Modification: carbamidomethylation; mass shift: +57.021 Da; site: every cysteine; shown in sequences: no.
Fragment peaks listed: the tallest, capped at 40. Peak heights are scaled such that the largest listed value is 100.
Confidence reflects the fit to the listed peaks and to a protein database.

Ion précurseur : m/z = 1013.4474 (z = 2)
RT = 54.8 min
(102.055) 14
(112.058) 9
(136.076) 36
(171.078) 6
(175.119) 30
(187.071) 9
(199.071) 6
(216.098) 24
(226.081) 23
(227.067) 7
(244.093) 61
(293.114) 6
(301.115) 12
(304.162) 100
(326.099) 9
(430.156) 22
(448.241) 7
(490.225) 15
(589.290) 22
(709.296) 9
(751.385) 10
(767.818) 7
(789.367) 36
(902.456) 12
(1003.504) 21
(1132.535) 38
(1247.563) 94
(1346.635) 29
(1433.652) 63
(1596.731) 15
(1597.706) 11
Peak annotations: Imm-E 102.06, Imm-Y 136.08, y1+ 175.12, EG internal 187.07, a2+ 216.10, b2-H2O+ 226.08, b2-NH3+ 227.07, b2+ 244.09, EY internal 293.11, b3+ 301.12, y2+ 304.16, b4+ 430.16, y4+ 490.23, y5+ 589.29, y7+ 789.37, y8+ 902.46, y9+ 1003.50, y10+ 1132.54, y11+ 1247.56, y12+ 1346.64, y13+ 1433.65, y14+ 1596.73
Matches:
1. NEGEYSVDETIAEVADER | 0.99
Modifications: none
Precursor error: -0.4 ppm
Explained intensity: 90%
Cleavages seen: 14 of 17
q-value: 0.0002
Source protein: V-type ATP synthase alpha chain (atpA, S6A0N7)
Location: 168-185
Stretches of unproven order: N1-E2, A12-E13, A15-D16

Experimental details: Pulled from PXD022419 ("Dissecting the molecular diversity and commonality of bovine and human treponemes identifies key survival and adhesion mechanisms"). Conditions of this sample: organism: Treponema pedis; material: cell pellet. Proteolysis: trypsin. Mass spectrometer used: Q Exactive.